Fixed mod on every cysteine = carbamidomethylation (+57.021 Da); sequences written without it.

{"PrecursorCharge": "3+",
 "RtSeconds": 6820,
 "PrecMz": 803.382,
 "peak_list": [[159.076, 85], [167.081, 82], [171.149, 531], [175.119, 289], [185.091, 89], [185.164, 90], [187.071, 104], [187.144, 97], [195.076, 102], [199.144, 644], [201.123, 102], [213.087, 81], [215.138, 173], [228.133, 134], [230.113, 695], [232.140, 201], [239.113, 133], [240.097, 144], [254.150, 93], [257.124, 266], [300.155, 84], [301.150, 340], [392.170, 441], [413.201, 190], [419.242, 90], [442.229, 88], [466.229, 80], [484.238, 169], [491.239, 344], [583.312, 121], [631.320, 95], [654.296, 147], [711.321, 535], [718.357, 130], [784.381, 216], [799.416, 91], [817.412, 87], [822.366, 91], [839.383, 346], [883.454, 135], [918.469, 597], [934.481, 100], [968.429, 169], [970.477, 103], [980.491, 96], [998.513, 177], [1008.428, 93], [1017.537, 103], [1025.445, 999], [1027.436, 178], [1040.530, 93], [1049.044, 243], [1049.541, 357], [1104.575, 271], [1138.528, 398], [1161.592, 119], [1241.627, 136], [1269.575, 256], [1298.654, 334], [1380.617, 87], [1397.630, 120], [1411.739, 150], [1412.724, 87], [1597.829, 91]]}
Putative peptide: TQAPSIDAVQQMLGEQGYVCGR (prob. 99%)
Molecular formula: C100H162N30O35S2; Theoretical neutral mass: 2407.1260 Da; Explained intensity: 53%; Cleavages seen: 16 of 21; Neutral mass: 2407.124 Da; Residues whose order the peaks leave open: T1-Q2, P4-A8
Fragment ions: {"159.076": "int(DA-CO)", "167.081": "int(PS-H2O)", "175.119": "y1", "185.091": "int(PS)", "187.071": "int(DA)", "201.123": "int(SI)", "213.087": "b2-NH3", "228.133": "int(VQ)", "230.113": "b2", "232.140": "y2", "257.124": "int(QQ)", "300.155": "int(IDA)", "301.150": "b3", "392.170": "y3", "413.201": "int(PSID)", "484.238": "int(PSIDA)", "491.239": "y4", "654.296": "y5", "711.321": "y6", "784.381": "b8", "839.383": "y7", "883.454": "b9", "968.429": "y8", "1008.428": "y9-NH3", "1025.445": "y9", "1138.528": "y10", "1269.575": "y11", "1397.630": "y12"}
Probably mixed in: VVITGAGTINALGHSVPETLTAMR (3+), giving b2 199.144, y8 918.469, y9 1017.537, y10 1104.575, y11 1241.627, y12 1298.654, y13 1411.739

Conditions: Species in the dataset: Alteromonas macleodii and Ruegeria pomeroyi DSS-3. Proteins were digested with trypsin. For these measurements the instrument was Orbitrap Fusion.